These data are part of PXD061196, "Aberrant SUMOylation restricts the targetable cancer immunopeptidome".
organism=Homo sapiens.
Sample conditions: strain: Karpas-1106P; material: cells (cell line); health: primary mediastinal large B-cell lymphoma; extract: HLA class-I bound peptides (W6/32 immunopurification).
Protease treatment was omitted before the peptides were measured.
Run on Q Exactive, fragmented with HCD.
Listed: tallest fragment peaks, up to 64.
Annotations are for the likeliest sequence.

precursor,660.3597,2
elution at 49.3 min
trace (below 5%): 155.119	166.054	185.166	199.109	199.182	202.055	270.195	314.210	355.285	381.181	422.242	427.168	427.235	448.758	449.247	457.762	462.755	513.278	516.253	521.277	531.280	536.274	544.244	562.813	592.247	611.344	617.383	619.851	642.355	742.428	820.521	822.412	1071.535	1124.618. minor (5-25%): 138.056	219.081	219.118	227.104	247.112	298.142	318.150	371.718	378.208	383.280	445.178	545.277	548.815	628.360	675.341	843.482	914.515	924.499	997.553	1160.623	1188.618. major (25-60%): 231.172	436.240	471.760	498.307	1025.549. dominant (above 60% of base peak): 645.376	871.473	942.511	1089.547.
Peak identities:
- y2 +VL, 231.17
- y3 +M(ox), 378.21
- y4 +A, 449.25
- y6 +PE, 675.34
- y7 +F, 822.41
- b2 +RL, 270.20
- b3 +L, 383.28
- b4 +D, 498.31
- b5 +F, 645.38
- b6 +P, 742.43
- b6++, 371.72
- b7 +E, 871.47
- b7++, 436.24
- b8 +A, 942.51
- b8++, 471.76
- b9 +M(ox), 1089.55
- b9++, 545.28
- b10 +V, 1188.62
- y3-CH4SO, 314.21
- y6-CH4SO, 611.34
- b7-H2O++, 427.24
- b8-H2O, 924.50
- b8-H2O++, 462.76
- b9-CH4SO, 1025.55
- b9-H2O, 1071.54
- b9-H2O++, 536.27
- b10-CH4SO, 1124.62
- a3, 355.29
- a5, 617.38
- a7, 843.48
- a8, 914.52
- a10, 1160.62
- precursor-CH4SO++, 628.36
- PE-CO internal, 199.11
- AM(ox) internal, 219.08
- M(ox)V-CO internal, 219.12
- PE internal, 227.10
- M(ox)V internal, 247.11
- PEA internal, 298.14
- AM(ox)V internal, 318.15
- PEAM(ox) internal, 445.18
- PEAM(ox)V internal, 544.24
Likeliest peptide: RLLDFPEAM(ox)VL - confident, 99%
Modifications: oxidation on M9
Molecular formula: C60H98N14O17S
Monoisotopic mass: 1318.6955 Da
Backbone bonds with an ion: 9 of 10
Protein match: Cullin-9 (CUL9, Q8IWT3)
Residues: 1021-1031
Organism: Homo sapiens
Precursor neutral mass: 1318.705 Da